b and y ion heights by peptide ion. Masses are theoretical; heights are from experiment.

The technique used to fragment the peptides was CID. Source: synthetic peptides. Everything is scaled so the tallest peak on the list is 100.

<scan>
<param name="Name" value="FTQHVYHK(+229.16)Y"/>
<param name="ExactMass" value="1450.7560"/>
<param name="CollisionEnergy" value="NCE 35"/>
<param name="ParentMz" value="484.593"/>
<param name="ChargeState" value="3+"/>
<peaks>
<Peak productMz="182.0812" h="19" ann="y1"/>
<Peak productMz="249.1234" h="29" ann="b2"/>
<Peak productMz="270.1732" h="3" ann="y2 2+"/>
<Peak productMz="338.7026" h="23" ann="y3 2+"/>
<Peak productMz="377.1819" h="8" ann="b3"/>
<Peak productMz="388.6899" h="6" ann="b6 2+"/>
<Peak productMz="420.2343" h="29" ann="y4 2+"/>
<Peak productMz="457.2194" h="83" ann="b7 2+"/>
<Peak productMz="469.7685" h="74" ann="y5 2+"/>
<Peak productMz="514.2408" h="14" ann="b4"/>
<Peak productMz="538.2980" h="70" ann="y6 2+"/>
<Peak productMz="539.3391" h="42" ann="y2"/>
<Peak productMz="602.3273" h="81" ann="y7 2+"/>
<Peak productMz="613.3093" h="9" ann="b5"/>
<Peak productMz="635.8483" h="100" ann="b8 2+"/>
<Peak productMz="652.8511" h="64" ann="y8 2+"/>
<Peak productMz="676.3979" h="9" ann="y3"/>
<Peak productMz="776.3726" h="3" ann="b6"/>
<Peak productMz="839.4613" h="4" ann="y4"/>
<Peak productMz="938.5297" h="3" ann="y5"/>
</peaks>
</scan>

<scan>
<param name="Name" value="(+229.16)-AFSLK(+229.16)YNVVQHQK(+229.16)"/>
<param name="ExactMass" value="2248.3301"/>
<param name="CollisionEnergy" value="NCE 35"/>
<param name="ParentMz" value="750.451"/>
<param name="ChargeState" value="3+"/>
<peaks>
<Peak productMz="301.2073" h="8" ann="b1"/>
<Peak productMz="321.2003" h="6" ann="y3 2+"/>
<Peak productMz="376.2757" h="52" ann="y1"/>
<Peak productMz="434.7637" h="4" ann="y5 2+"/>
<Peak productMz="448.2757" h="8" ann="b2"/>
<Peak productMz="484.2979" h="8" ann="y6 2+"/>
<Peak productMz="503.3285" h="17" ann="b5 2+"/>
<Peak productMz="504.3343" h="35" ann="y2"/>
<Peak productMz="535.3077" h="6" ann="b3"/>
<Peak productMz="541.3194" h="6" ann="y7 2+"/>
<Peak productMz="584.8602" h="10" ann="b6 2+"/>
<Peak productMz="641.3932" h="100" ann="y3"/>
<Peak productMz="648.3918" h="12" ann="b4"/>
<Peak productMz="691.4158" h="85" ann="b8 2+"/>
<Peak productMz="740.9500" h="62" ann="b9 2+"/>
<Peak productMz="769.4518" h="31" ann="y4"/>
<Peak productMz="801.4800" h="15" ann="y9 2+"/>
<Peak productMz="804.9793" h="67" ann="b10 2+"/>
<Peak productMz="858.0220" h="6" ann="y10 2+"/>
<Peak productMz="868.5202" h="46" ann="y5"/>
<Peak productMz="873.5088" h="31" ann="b11 2+"/>
<Peak productMz="901.5381" h="13" ann="y11 2+"/>
<Peak productMz="937.5381" h="56" ann="b12 2+"/>
<Peak productMz="967.5886" h="8" ann="y6"/>
<Peak productMz="975.0723" h="17" ann="y12 2+"/>
<Peak productMz="1005.6497" h="4" ann="b5"/>
<Peak productMz="1081.6316" h="13" ann="y7"/>
<Peak productMz="1244.6949" h="6" ann="y8"/>
<Peak productMz="1282.7560" h="8" ann="b7"/>
<Peak productMz="1381.8243" h="4" ann="b8"/>
<Peak productMz="1480.8928" h="8" ann="b9"/>
<Peak productMz="1608.9514" h="10" ann="b10"/>
</peaks>
</scan>

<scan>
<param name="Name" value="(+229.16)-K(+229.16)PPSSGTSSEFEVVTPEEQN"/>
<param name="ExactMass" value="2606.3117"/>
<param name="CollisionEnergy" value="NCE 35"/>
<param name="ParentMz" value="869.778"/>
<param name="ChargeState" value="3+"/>
<peaks>
<Peak productMz="587.4281" h="1" ann="b1"/>
<Peak productMz="616.2573" h="16" ann="y5"/>
<Peak productMz="708.8904" h="1" ann="b10 2+"/>
<Peak productMz="717.3050" h="31" ann="y6"/>
<Peak productMz="781.5336" h="2" ann="b3"/>
<Peak productMz="782.4246" h="5" ann="b11 2+"/>
<Peak productMz="816.3734" h="5" ann="y7"/>
<Peak productMz="846.9459" h="7" ann="b12 2+"/>
<Peak productMz="896.4801" h="15" ann="b13 2+"/>
<Peak productMz="915.4418" h="2" ann="y8"/>
<Peak productMz="946.0143" h="100" ann="b14 2+"/>
<Peak productMz="996.5381" h="67" ann="b15 2+"/>
<Peak productMz="1109.5858" h="3" ann="b17 2+"/>
<Peak productMz="1174.1071" h="5" ann="b18 2+"/>
</peaks>
</scan>

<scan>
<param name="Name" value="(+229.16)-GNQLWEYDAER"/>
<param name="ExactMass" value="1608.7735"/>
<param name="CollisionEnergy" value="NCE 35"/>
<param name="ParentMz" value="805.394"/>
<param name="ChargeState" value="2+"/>
<peaks>
<Peak productMz="287.1917" h="4" ann="b1"/>
<Peak productMz="304.1616" h="2" ann="y2"/>
<Peak productMz="375.1987" h="57" ann="y3"/>
<Peak productMz="401.2346" h="8" ann="b2"/>
<Peak productMz="490.2256" h="5" ann="y4"/>
<Peak productMz="529.2932" h="24" ann="b3"/>
<Peak productMz="642.3773" h="48" ann="b4"/>
<Peak productMz="653.2889" h="38" ann="y5"/>
<Peak productMz="782.3315" h="22" ann="y6"/>
<Peak productMz="828.4565" h="29" ann="b5"/>
<Peak productMz="957.4991" h="55" ann="b6"/>
<Peak productMz="968.4108" h="33" ann="y7"/>
<Peak productMz="1081.4949" h="13" ann="y8"/>
<Peak productMz="1120.5625" h="15" ann="b7"/>
<Peak productMz="1209.5535" h="4" ann="y9"/>
<Peak productMz="1235.5895" h="100" ann="b8"/>
<Peak productMz="1306.6266" h="11" ann="b9"/>
<Peak productMz="1323.5964" h="6" ann="y10"/>
<Peak productMz="1435.6691" h="30" ann="b10"/>
</peaks>
</scan>

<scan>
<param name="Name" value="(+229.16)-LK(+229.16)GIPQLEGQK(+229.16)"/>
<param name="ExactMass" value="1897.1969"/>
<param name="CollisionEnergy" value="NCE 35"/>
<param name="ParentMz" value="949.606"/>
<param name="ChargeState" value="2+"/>
<peaks>
<Peak productMz="343.2543" h="3" ann="b1"/>
<Peak productMz="376.2757" h="23" ann="y1"/>
<Peak productMz="484.3389" h="2" ann="b5 2+"/>
<Peak productMz="504.3343" h="1" ann="y2"/>
<Peak productMz="548.3682" h="7" ann="b6 2+"/>
<Peak productMz="561.3558" h="34" ann="y3"/>
<Peak productMz="604.9102" h="7" ann="b7 2+"/>
<Peak productMz="669.4315" h="5" ann="b8 2+"/>
<Peak productMz="690.3984" h="9" ann="y4"/>
<Peak productMz="700.5121" h="23" ann="b2"/>
<Peak productMz="757.5336" h="27" ann="b3"/>
<Peak productMz="761.9715" h="7" ann="b10 2+"/>
<Peak productMz="778.4822" h="21" ann="y10 2+"/>
<Peak productMz="803.4824" h="14" ann="y5"/>
<Peak productMz="870.6177" h="100" ann="b4"/>
<Peak productMz="931.5410" h="71" ann="y6"/>
<Peak productMz="967.6705" h="2" ann="b5"/>
<Peak productMz="1028.5938" h="90" ann="y7"/>
<Peak productMz="1095.7290" h="12" ann="b6"/>
<Peak productMz="1198.6993" h="17" ann="y9"/>
<Peak productMz="1208.8131" h="12" ann="b7"/>
<Peak productMz="1337.8557" h="19" ann="b8"/>
<Peak productMz="1394.8772" h="1" ann="b9"/>
<Peak productMz="1522.9358" h="10" ann="b10"/>
<Peak productMz="1555.9572" h="5" ann="y10"/>
</peaks>
</scan>

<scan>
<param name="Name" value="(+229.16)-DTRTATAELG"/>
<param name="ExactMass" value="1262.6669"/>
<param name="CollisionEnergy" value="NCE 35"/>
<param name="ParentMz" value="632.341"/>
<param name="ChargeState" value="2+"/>
<peaks>
<Peak productMz="189.1234" h="1" ann="y2"/>
<Peak productMz="345.1971" h="36" ann="b1"/>
<Peak productMz="387.7190" h="2" ann="b5 2+"/>
<Peak productMz="438.2429" h="9" ann="b6 2+"/>
<Peak productMz="446.2448" h="1" ann="b2"/>
<Peak productMz="460.2458" h="5" ann="y9 2+"/>
<Peak productMz="473.7614" h="19" ann="b7 2+"/>
<Peak productMz="538.2827" h="100" ann="b8 2+"/>
<Peak productMz="594.8247" h="71" ann="b9 2+"/>
<Peak productMz="602.3459" h="7" ann="b3"/>
<Peak productMz="703.3936" h="1" ann="b4"/>
<Peak productMz="774.4307" h="1" ann="b5"/>
<Peak productMz="818.4366" h="2" ann="y8"/>
<Peak productMz="875.4784" h="4" ann="b6"/>
<Peak productMz="919.4843" h="50" ann="y9"/>
<Peak productMz="946.5155" h="4" ann="b7"/>
<Peak productMz="1075.5581" h="10" ann="b8"/>
</peaks>
</scan>

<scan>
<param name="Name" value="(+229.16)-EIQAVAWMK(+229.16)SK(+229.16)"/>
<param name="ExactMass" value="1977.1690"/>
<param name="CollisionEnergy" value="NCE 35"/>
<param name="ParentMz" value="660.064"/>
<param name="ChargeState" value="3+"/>
<peaks>
<Peak productMz="359.2128" h="44" ann="b1"/>
<Peak productMz="376.2757" h="24" ann="y1"/>
<Peak productMz="410.7865" h="9" ann="y3 2+"/>
<Peak productMz="463.3078" h="42" ann="y2"/>
<Peak productMz="472.2969" h="27" ann="b2"/>
<Peak productMz="476.3067" h="29" ann="y4 2+"/>
<Peak productMz="569.3464" h="42" ann="y5 2+"/>
<Peak productMz="600.3555" h="40" ann="b3"/>
<Peak productMz="604.8649" h="64" ann="y6 2+"/>
<Peak productMz="671.3926" h="40" ann="b4"/>
<Peak productMz="689.9177" h="42" ann="y8 2+"/>
<Peak productMz="753.9470" h="49" ann="y9 2+"/>
<Peak productMz="758.4415" h="24" ann="b9 2+"/>
<Peak productMz="770.4610" h="44" ann="b5"/>
<Peak productMz="801.9575" h="13" ann="b10 2+"/>
<Peak productMz="810.4890" h="100" ann="y10 2+"/>
<Peak productMz="820.5657" h="31" ann="y3"/>
<Peak productMz="841.4981" h="51" ann="b6"/>
<Peak productMz="951.6061" h="27" ann="y4"/>
<Peak productMz="1027.5774" h="11" ann="b7"/>
<Peak productMz="1137.6854" h="16" ann="y5"/>
<Peak productMz="1158.6179" h="7" ann="b8"/>
<Peak productMz="1208.7225" h="16" ann="y6"/>
<Peak productMz="1307.7910" h="4" ann="y7"/>
<Peak productMz="1378.8281" h="2" ann="y8"/>
</peaks>
</scan>

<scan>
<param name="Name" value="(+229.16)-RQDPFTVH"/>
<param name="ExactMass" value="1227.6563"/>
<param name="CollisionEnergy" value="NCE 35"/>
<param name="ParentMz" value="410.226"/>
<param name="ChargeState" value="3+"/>
<peaks>
<Peak productMz="156.0768" h="5" ann="y1"/>
<Peak productMz="315.1821" h="100" ann="b3 2+"/>
<Peak productMz="487.7665" h="6" ann="b6 2+"/>
<Peak productMz="537.3007" h="12" ann="b7 2+"/>
<Peak productMz="600.3140" h="23" ann="y5"/>
<Peak productMz="629.3568" h="1" ann="b3"/>
</peaks>
</scan>

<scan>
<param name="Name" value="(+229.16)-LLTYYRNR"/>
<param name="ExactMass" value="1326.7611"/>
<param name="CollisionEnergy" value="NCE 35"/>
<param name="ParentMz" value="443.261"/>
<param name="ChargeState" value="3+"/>
<peaks>
<Peak productMz="175.1190" h="27" ann="y1"/>
<Peak productMz="289.1619" h="18" ann="y2"/>
<Peak productMz="304.6668" h="8" ann="y4 2+"/>
<Peak productMz="343.2543" h="25" ann="b1"/>
<Peak productMz="386.1985" h="18" ann="y5 2+"/>
<Peak productMz="456.3383" h="47" ann="b2"/>
<Peak productMz="493.2643" h="24" ann="y7 2+"/>
<Peak productMz="520.3105" h="53" ann="b6 2+"/>
<Peak productMz="557.3860" h="75" ann="b3"/>
<Peak productMz="577.3320" h="100" ann="b7 2+"/>
<Peak productMz="608.3263" h="6" ann="y4"/>
<Peak productMz="720.4493" h="27" ann="b4"/>
<Peak productMz="771.3896" h="4" ann="y5"/>
<Peak productMz="883.5127" h="4" ann="b5"/>
</peaks>
</scan>

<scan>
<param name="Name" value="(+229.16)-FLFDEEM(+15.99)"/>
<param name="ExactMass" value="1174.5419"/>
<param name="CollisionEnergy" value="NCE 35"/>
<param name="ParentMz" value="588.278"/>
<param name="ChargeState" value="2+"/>
<peaks>
<Peak productMz="166.0532" h="3" ann="y1"/>
<Peak productMz="295.0958" h="13" ann="y2"/>
<Peak productMz="377.2386" h="9" ann="b1"/>
<Peak productMz="424.1384" h="6" ann="y3"/>
<Peak productMz="490.3227" h="22" ann="b2"/>
<Peak productMz="539.1653" h="26" ann="y4"/>
<Peak productMz="637.3911" h="36" ann="b3"/>
<Peak productMz="686.2338" h="12" ann="y5"/>
<Peak productMz="752.4180" h="23" ann="b4"/>
<Peak productMz="799.3179" h="9" ann="y6"/>
<Peak productMz="881.4606" h="51" ann="b5"/>
<Peak productMz="1010.5032" h="100" ann="b6"/>
</peaks>
</scan>

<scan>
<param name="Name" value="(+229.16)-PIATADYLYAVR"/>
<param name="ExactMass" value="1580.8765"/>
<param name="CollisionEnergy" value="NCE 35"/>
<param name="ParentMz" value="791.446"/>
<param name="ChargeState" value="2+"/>
<peaks>
<Peak productMz="345.2245" h="5" ann="y3"/>
<Peak productMz="440.3070" h="46" ann="b2"/>
<Peak productMz="485.7533" h="10" ann="y8 2+"/>
<Peak productMz="508.2878" h="7" ann="y4"/>
<Peak productMz="511.3441" h="51" ann="b3"/>
<Peak productMz="571.7957" h="12" ann="y10 2+"/>
<Peak productMz="612.3918" h="22" ann="b4"/>
<Peak productMz="621.3719" h="10" ann="y5"/>
<Peak productMz="628.3377" h="5" ann="y11 2+"/>
<Peak productMz="683.4290" h="54" ann="b5"/>
<Peak productMz="784.4352" h="100" ann="y6"/>
<Peak productMz="798.4559" h="85" ann="b6"/>
<Peak productMz="899.4622" h="63" ann="y7"/>
<Peak productMz="961.5192" h="39" ann="b7"/>
<Peak productMz="970.4993" h="27" ann="y8"/>
<Peak productMz="1071.5470" h="49" ann="y9"/>
<Peak productMz="1074.6033" h="39" ann="b8"/>
<Peak productMz="1142.5841" h="98" ann="y10"/>
<Peak productMz="1237.6666" h="22" ann="b9"/>
<Peak productMz="1255.6681" h="17" ann="y11"/>
<Peak productMz="1308.7037" h="20" ann="b10"/>
<Peak productMz="1407.7721" h="34" ann="b11"/>
</peaks>
</scan>

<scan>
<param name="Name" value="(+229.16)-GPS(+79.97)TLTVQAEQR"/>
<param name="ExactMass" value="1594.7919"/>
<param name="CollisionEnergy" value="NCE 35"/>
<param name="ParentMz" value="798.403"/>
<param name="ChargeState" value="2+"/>
<peaks>
<Peak productMz="287.1917" h="14" ann="b1"/>
<Peak productMz="303.1775" h="46" ann="y2"/>
<Peak productMz="384.2444" h="2" ann="b2"/>
<Peak productMz="416.2196" h="2" ann="y7 2+"/>
<Peak productMz="432.2201" h="6" ann="y3"/>
<Peak productMz="472.7616" h="2" ann="y8 2+"/>
<Peak productMz="503.2572" h="17" ann="y4"/>
<Peak productMz="551.2428" h="9" ann="b3"/>
<Peak productMz="606.7847" h="4" ann="y10 2+"/>
<Peak productMz="631.3158" h="36" ann="y5"/>
<Peak productMz="652.2905" h="3" ann="b4"/>
<Peak productMz="655.3110" h="2" ann="y11 2+"/>
<Peak productMz="730.3842" h="31" ann="y6"/>
<Peak productMz="765.3745" h="25" ann="b5"/>
<Peak productMz="831.4319" h="43" ann="y7"/>
<Peak productMz="866.4222" h="2" ann="b6"/>
<Peak productMz="944.5160" h="25" ann="y8"/>
<Peak productMz="965.4906" h="8" ann="b7"/>
<Peak productMz="1045.5636" h="100" ann="y9"/>
<Peak productMz="1093.5492" h="17" ann="b8"/>
<Peak productMz="1164.5863" h="10" ann="b9"/>
<Peak productMz="1212.5620" h="14" ann="y10"/>
<Peak productMz="1293.6289" h="26" ann="b10"/>
<Peak productMz="1309.6147" h="6" ann="y11"/>
<Peak productMz="1421.6875" h="9" ann="b11"/>
</peaks>
</scan>